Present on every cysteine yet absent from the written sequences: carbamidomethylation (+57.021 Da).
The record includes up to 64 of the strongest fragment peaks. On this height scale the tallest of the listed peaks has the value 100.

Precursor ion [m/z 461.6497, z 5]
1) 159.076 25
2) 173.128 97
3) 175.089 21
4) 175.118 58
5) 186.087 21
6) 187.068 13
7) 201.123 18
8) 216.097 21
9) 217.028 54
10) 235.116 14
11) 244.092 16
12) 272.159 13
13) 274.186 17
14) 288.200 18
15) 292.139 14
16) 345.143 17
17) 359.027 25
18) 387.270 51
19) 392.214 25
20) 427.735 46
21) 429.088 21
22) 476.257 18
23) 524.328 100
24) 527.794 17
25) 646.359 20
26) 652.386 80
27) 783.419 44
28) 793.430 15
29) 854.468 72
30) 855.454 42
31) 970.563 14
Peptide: TGGEFGLPHGLAISIAMQHVIR
Confidence: firm, 99%
Not ruled out: nothing close
Modified residues: none | Calculated monoisotopic mass: 2303.2209 Da | Precursor mass error: -3.8 ppm | Bond coverage: 11 of 21 | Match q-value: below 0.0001 | Protein match: Aldehyde-alcohol dehydrogenase (adhE, A0AAX1K2M4) | Protein positions: 758-779 | Observed mass: 2303.212 Da | Order not shown by the fragments: T1-G2, F5-I13, S14-I15
Identified fragments: [(159.08, "b2"), (173.13, "internal IS-28"), (175.12, "y1"), (201.12, "internal IS"), (216.10, "b3"), (235.12, "internal PH"), (244.09, "internal GGE"), (272.16, "internal AIS"), (288.20, "y2"), (292.14, "internal PHG"), (345.14, "b4"), (387.27, "y3"), (392.21, "y6^2"), (427.74, "y7^2"), (476.26, "internal PHGLA"), (524.33, "y4"), (527.79, "y9^2"), (652.39, "y5"), (783.42, "y6"), (854.47, "y7")]

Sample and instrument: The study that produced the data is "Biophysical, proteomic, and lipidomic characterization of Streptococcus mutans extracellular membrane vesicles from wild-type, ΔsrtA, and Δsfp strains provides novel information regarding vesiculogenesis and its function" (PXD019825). Taxonomy: Streptococcus mutans serotype C. Recorded for this sample: material: cytoplasmic membrane; medium: Terleckyj defined medium; genotype: srtA deletion. The sample was digested using trypsin. Spectra from Q Exactive HF.